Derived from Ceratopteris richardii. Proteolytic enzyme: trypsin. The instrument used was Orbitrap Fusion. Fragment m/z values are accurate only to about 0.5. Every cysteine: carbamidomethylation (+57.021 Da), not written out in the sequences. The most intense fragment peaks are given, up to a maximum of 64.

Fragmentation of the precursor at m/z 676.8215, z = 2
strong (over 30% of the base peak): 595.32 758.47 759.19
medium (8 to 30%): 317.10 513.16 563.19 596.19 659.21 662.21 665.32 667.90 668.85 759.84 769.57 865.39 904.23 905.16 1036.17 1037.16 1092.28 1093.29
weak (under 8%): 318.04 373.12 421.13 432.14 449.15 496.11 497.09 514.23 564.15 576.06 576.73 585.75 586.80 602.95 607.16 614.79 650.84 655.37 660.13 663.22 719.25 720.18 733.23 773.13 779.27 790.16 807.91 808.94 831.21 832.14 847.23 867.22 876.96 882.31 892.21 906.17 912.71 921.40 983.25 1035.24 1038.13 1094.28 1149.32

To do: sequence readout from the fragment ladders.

Charge 2+ and m/z 676.8215 put the neutral mass of the precursor at 1351.628 Da.

Series: y; read from: C-terminus; start: water plus a proton (19.018):
y? 317.10: +298.08 = an unresolved gap
y? 432.14: +115.04 = D
y? 563.19: +131.05 = M
y? 662.21: +99.02 = V
y? 733.23: +71.02 = A
y? 847.23: +114.00 = N
y? 1035.24: +188.01 = a gap (could be G + M, or S + T, in either order)
y? 1092.28: +57.04 = G
Last y ion to MH+: 260.36 = a gap (could be E + M, or F + L/I, or L/I + M(+15.99), or P + Y, in either order)

Starting from a proton (1.007), the b series reads from the N-terminus:
b? 449.15: +448.14 = an unresolved gap
b? 790.16: +341.01 = an unresolved gap
b? 921.40: +131.24 = M
b? 1036.17: +114.77 = D
b? 1149.32: +113.15 = L/I
Delta (MH+ - H2O - last b): 185.31 = a gap (could be A + N, or G + K/Q, in either order)

Across the two ladders, b 449.15 to the complement of y 1035.24: 130.75 = M
Across the two ladders, b 449.15 to the complement of y 847.23: 57.26 = G

Combined: {260.36}GMGNAVMDL{185.31}. These steps give only the mass of each gap. Mass does not tell L from I, so L stands for either.

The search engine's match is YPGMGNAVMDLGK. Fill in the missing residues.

260.36 = YP (calculated 260.116)
185.31 = GK (calculated 185.116)
Its calculated mass is 1351.626 Da, and the precursor gives 1351.628.

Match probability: 99%
Ions assigned:
- y3, 317.10
- a4, 421.13
- y4, 432.14
- b4, 449.15
- y5, 563.19
- y5+i, 564.15
- y12²⁺, 595.32
- y6, 662.21
- precursor-H2O²⁺, 667.90
- y7, 733.23
- b8-NH3, 773.13
- b8, 790.16
- y8, 847.23
- y9 or b9-NH3, 904.23
- b9, 921.40
- y10, 1035.24
- b10, 1036.17
- b10+i, 1037.16
- y11, 1092.28
- y11+i, 1093.29
- b11, 1149.32